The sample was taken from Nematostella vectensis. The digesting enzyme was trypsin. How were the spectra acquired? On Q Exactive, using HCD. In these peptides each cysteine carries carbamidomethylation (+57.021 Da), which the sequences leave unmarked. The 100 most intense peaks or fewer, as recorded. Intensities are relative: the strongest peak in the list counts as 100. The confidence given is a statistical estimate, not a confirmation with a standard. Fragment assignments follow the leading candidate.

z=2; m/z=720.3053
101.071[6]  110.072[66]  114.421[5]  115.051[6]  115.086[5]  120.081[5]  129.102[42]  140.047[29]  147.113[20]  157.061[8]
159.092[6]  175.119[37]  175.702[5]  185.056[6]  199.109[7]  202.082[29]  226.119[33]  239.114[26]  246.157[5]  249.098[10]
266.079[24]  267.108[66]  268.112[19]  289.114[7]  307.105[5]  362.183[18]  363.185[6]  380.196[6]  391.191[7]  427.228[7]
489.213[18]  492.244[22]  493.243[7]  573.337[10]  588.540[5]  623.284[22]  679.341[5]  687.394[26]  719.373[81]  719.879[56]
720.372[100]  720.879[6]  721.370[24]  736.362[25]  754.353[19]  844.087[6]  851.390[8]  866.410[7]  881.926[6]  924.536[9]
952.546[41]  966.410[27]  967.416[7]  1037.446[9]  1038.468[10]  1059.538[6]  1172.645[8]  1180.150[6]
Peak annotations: 175.12 y1+, 185.06 b2-NH3+, 202.08 b2+, 289.11 b3+, 391.19 y3+, 492.24 y4+, 493.24 y4+ iso1, 623.28 y5+, 736.36 y6+, 851.39 y7+, 966.41 y8+, 967.42 y8+ iso1, 1037.45 y9+
Suggested sequence: SNSNADDLMTTDR, firm
Modifications: none
Chemical formula: C54H90N18O26S
Calculated mass: 1438.5994 Da
Precursor mass error: -2.4 ppm
Cleavages seen: 10 of 12
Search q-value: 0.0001